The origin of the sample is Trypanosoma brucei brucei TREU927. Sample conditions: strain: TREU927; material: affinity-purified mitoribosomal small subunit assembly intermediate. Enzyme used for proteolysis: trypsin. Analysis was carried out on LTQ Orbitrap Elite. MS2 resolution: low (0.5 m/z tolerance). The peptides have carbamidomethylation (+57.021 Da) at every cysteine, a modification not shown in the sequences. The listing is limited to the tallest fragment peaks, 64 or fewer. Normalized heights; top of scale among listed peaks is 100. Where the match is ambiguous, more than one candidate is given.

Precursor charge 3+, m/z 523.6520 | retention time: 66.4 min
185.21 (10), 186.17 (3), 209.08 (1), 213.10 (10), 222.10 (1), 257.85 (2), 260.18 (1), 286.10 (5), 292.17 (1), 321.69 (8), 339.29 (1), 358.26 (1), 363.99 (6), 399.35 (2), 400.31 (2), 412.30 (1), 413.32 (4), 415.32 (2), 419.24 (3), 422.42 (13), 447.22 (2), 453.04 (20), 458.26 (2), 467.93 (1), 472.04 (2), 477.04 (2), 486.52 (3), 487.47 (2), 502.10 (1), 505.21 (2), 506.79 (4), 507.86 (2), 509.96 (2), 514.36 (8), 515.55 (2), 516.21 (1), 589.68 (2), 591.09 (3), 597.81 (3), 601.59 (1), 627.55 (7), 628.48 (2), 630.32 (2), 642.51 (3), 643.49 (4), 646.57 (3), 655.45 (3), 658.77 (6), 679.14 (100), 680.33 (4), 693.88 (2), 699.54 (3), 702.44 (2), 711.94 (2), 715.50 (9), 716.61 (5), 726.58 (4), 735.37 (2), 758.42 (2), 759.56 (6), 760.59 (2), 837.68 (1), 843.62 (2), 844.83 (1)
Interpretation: VIPGFIVQGGDILLK (high, 99%)
Chemical formula: C75H125N17O19 | Calculated mass: 1567.9338 Da | Precursor error: +0.3 ppm | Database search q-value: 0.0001 | Species: Trypanosoma brucei | Measured neutral mass: 1567.934 Da | Residues whose order the peaks leave open: V1-I2, P3-F5, G9-D11, L14-K15
Labelled peaks: 185.21 a2, 213.10 b2, 363.99 b7^2, 422.42 y8^2, 472.04 y9^2, 486.52 y4, 514.36 b5, 515.55 b5 isotope, 627.55 b6, 628.48 b6 isotope, 655.45 b13^2, 679.14 y13^2, 715.50 y7, 716.61 y7 isotope, 726.58 b7